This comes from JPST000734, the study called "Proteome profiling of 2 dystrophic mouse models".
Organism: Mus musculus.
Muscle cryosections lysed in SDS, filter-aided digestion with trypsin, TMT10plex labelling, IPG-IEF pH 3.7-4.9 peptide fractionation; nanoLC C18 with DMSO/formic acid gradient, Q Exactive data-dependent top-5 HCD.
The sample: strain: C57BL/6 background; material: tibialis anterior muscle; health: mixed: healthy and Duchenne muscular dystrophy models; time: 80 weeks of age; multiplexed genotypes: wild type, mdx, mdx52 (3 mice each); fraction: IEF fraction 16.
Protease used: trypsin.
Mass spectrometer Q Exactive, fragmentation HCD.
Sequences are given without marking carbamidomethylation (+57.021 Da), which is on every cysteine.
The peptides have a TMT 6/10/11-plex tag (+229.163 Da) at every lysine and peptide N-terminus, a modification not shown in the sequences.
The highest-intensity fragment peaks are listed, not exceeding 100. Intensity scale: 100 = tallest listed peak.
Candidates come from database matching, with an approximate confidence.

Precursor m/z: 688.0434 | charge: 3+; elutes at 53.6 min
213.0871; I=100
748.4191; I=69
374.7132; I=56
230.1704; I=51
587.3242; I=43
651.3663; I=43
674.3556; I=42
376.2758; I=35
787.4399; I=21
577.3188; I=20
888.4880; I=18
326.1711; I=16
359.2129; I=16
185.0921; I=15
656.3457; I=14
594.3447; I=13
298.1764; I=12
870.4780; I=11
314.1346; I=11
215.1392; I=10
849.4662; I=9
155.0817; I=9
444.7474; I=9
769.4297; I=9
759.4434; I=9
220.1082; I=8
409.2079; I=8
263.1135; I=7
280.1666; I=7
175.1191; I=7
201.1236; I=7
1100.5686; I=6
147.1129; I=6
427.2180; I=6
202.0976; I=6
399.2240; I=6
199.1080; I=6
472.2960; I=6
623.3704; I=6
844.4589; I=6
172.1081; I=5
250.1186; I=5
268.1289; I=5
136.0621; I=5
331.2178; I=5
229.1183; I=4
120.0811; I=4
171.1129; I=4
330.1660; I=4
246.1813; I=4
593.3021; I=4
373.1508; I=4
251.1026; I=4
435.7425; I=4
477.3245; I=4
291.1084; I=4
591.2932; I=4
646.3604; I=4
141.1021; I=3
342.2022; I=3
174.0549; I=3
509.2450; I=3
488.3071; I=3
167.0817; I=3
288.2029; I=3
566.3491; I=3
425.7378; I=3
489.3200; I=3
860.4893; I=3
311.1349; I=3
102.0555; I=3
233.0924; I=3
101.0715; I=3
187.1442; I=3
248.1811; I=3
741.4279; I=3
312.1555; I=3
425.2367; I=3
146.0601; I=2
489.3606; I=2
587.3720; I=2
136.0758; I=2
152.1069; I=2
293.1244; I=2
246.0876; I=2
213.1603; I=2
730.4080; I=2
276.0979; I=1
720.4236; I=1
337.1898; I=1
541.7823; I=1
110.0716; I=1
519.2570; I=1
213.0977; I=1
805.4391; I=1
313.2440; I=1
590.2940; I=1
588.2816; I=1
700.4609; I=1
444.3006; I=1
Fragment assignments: 102.06 = immonium E; 155.08 = int(PG); 171.11 = int(TP-CO); 185.09 = int(PD-CO); 187.14 = int(IT-CO); 199.11 = int(TP); 201.12 = int(SI); 213.09 = int(PD); 215.14 = int(IT); 229.12 = int(LD); 230.17 = intact tag; 276.10 = int(GW[Dioxidation]); 312.16 = int(DIT-H2O); 314.13 = int(TPD); 326.17 = int(PDI); 330.17 = int(DIT); 331.22 = a1; 359.21 = b1; 373.15 = int(PGW[Dioxidation]); 374.71 = y4^2+; 376.28 = y1; 399.22 = int(SITP); 425.24 = y5^2+; 427.22 = int(ITPD); 444.30 = a2; 472.30 = b2; 577.32 = y2-NH3; 587.32 = b3; 594.34 = y2; 646.36 = a4; 651.37 = y3; 656.35 = b4-H2O; 674.36 = b4; 730.41 = y4-H2O; 748.42 = y4; 759.44 = a5; 769.43 = b5-H2O; 787.44 = b5; 849.47 = y5; 860.49 = a6; 870.48 = b6-H2O; 888.49 = b6; 1100.57 = b8
Suggested sequence: ELDSITPDITPGW[Dioxidation]K 90%
PTMs: dioxidation on W13
Molecular formula: C87[13C]8H150N18[15N]2O30
Share of listed intensity explained: 78%
Cleavages seen: 12 of 13
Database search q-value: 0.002
Protein's organism: Mus musculus
Precursor neutral mass: 2061.108 Da
Order taken from the database: P7-D8